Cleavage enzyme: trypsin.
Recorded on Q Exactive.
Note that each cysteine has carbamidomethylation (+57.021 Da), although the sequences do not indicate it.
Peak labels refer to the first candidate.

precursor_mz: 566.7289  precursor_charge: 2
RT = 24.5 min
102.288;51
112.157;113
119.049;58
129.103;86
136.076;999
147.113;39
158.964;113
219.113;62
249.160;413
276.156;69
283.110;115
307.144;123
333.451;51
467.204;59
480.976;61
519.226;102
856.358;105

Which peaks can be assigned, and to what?
129.103,y1-H2O
136.076,Imm-Y
147.113,y1
283.110,a2
307.144,y2
467.204,b4
519.226,y4

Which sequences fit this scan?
{"M(ox)YGVM(ox)PDCK": "very high"}

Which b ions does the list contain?
b4.